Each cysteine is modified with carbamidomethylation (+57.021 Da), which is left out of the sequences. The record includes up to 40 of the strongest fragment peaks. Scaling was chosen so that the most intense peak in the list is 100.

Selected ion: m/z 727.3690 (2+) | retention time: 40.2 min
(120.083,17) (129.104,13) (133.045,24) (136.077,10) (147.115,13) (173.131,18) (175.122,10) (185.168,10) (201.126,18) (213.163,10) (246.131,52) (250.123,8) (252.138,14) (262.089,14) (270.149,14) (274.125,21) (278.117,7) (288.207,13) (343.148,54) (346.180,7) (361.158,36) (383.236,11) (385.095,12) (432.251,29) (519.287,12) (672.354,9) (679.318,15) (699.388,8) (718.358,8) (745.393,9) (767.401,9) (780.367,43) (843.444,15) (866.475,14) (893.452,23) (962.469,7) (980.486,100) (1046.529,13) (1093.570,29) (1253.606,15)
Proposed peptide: VTCISLTCSPTSK, very high, 99%
Modified residues: only the fixed ones
Calculated mass: 1452.6953 Da
Error: +19.4 ppm
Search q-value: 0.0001
Order not fixed by the main ion series: V1-T2, P10-S12
Peak annotations: 129.10 y1-H2O; 133.05 C(cam) immonium; 147.12 y1; 173.13 a2; 201.13 b2; 246.13 int. CI-CO; 262.09 int. TC; 274.13 int. CI; 343.15 b3-H2O; 361.16 b3; 432.25 y4; 519.29 y5; 679.32 y6; 718.36 precursor-H2O++; 780.37 y7; 893.45 y8; 962.47 y9-H2O; 980.49 y9; 1093.57 y10; 1253.61 y11

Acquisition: Conditions of this sample: material: bacterial cells; medium: meat simulation medium; time: exponential growth phase. Protein cleavage by trypsin. The instrument in this experiment was Q Exactive HF-X; ions were fragmented by HCD.